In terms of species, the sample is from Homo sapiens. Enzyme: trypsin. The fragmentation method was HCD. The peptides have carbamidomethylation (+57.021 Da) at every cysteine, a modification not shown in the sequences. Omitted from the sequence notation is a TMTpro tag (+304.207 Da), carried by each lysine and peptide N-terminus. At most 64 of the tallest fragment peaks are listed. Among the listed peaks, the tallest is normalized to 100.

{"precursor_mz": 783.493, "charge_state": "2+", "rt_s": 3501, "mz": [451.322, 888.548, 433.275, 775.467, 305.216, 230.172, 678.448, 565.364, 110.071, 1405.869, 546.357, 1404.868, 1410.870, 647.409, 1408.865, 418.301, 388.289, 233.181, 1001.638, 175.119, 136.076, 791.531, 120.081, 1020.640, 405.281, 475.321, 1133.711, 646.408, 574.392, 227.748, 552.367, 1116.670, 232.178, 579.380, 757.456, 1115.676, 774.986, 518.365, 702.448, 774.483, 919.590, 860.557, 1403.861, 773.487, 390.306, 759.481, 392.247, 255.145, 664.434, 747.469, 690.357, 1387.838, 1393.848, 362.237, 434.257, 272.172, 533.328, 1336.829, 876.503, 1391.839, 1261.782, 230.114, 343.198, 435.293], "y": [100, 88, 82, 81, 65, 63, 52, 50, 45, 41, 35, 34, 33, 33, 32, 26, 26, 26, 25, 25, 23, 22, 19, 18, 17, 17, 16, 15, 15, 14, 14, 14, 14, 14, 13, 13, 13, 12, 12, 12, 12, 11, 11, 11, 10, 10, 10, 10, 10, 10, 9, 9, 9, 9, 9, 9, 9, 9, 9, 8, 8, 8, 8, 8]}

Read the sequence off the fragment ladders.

At charge 2+, a precursor m/z of 783.493 gives a neutral mass of 1564.971 Da.

y series | from C-terminus | start H2O + H+ (19.018):
y1 451.322: +432.304 = K(+304.21)
y2 565.364: +114.042 = N
y3 678.448: +113.084 = L/I
y4 791.531: +113.083 = L/I
y5 919.590: +128.059 = Q
y6 1020.640: +101.050 = T
y7 1133.711: +113.071 = L/I
Last y ion to whole peptide (MH+): 432.27 = Q with the terminal +304.21

b ladder, read from the N-terminal end, beginning with a proton (1.007):
b1 433.275: +432.268 = Q with the terminal +304.21
b2 546.357: +113.082 = L/I
b3 647.409: +101.052 = T
b4 775.467: +128.058 = Q
b5 888.548: +113.081 = L/I
b6 1001.638: +113.090 = L/I
b7 1115.676: +114.038 = N
Mass difference, last b ion to MH+ minus H2O: 432.29 = K(+304.21)

The peptide QLTQLINK is the match, with a theoretical mass of 1564.980 Da. The ladders do not distinguish L from I.

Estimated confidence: highly likely, 90%
Annotation:
451.322: y1
888.548: b5
433.275: b1
775.467: b4
305.216: cleaved tag
678.448: y3
565.364: y2
546.357: b2
647.409: b3
1001.638: b6
791.531: y4
1020.640: y6
405.281: a1
1133.711: y7
1116.670: b7 iso1
757.456: b4-H2O
1115.676: b7
774.986: prec-NH3^2
518.365: a2
919.590: y5
860.557: a5
747.469: a4
230.114: TQ internal
343.198: LTQ internal